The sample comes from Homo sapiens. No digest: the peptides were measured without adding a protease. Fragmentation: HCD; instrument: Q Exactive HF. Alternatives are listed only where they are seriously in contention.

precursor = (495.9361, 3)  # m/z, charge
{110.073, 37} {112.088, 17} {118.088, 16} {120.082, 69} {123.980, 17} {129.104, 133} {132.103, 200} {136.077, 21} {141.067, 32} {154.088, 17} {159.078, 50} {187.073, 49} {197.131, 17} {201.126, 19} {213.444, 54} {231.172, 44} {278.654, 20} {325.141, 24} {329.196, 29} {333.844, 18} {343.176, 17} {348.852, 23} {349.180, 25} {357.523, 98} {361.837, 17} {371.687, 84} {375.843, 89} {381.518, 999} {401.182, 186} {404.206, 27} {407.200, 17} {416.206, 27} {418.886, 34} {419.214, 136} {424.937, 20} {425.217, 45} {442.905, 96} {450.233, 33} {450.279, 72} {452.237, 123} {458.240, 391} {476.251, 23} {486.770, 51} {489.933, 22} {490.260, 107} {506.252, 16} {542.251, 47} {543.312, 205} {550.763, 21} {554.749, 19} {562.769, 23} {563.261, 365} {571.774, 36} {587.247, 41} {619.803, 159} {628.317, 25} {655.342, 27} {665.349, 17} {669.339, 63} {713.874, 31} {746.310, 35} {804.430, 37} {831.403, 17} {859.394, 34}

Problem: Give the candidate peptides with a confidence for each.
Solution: REDGERRQDIVL
Estimated confidence: 99%
Other candidates: none close

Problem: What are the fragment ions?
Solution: 112.09 [immonium R-17]; 132.10 [y_1]; 231.17 [y_2]; 343.18 [int GER]; 401.18 [b_3]; 450.23 [b_7^2+]; 450.28 [y_7^2+]; 489.93 [p-18^3+]; 490.26 [p-17^3+]; 543.31 [y_9^2+]; 562.77 [b_9-18^2+]; 563.26 [b_9-17^2+]; 571.77 [b_9^2+]; 587.25 [b_5]; 619.80 [b_10-17^2+]; 628.32 [b_10^2+]; 665.35 [y_11^2+]; 669.34 [b_11-17^2+]